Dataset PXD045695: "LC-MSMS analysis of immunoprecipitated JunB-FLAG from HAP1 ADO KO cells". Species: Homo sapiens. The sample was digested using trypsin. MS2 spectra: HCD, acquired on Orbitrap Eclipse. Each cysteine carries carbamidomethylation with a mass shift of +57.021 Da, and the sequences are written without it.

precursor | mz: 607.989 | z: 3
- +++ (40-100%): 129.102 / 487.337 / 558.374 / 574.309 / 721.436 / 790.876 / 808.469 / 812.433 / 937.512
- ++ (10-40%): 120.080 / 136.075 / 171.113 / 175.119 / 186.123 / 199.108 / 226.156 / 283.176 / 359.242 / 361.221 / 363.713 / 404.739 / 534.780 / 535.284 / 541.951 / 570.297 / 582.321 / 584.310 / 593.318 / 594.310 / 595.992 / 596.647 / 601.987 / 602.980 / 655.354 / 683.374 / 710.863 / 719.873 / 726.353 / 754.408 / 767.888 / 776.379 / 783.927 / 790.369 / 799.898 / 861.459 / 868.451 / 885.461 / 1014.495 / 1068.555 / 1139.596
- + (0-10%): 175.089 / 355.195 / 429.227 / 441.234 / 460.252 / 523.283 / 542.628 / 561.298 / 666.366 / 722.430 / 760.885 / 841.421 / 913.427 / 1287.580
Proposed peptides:
* TPGKEAVAMESYAKALR: 99%
Modified residues: none; Molecular formula: C79H132N22O25S; Calculated monoisotopic mass: 1820.9455 Da; Share of listed intensity explained: 68%; Backbone bonds with an ion: 16 of 16; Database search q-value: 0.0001
What each peak is:
574.309: y16^3+
808.469: y7
558.374: y5
937.512: y8
721.436: y6
812.433: y15^2+
487.337: y4
719.873: y13^2+
601.987: p-H2O^3+
754.408: b8
136.075: immonium Y
570.297: y10^2+
404.739: y7^2+
655.354: y12^2+
171.113: a2
1068.555: y9
359.242: y3
199.108: b2
1139.596: y10
535.284: y9^2+ isotope
361.221: y6^2+
283.176: int PGK
783.927: y14^2+
175.119: y1
534.780: y9^2+
683.374: b7
885.461: b9
186.123: int GK
767.888: b15^2+
1014.495: b10
584.310: b6
710.863: y13-H2O^2+
460.252: y8-H2O^2+
561.298: y10-H2O^2+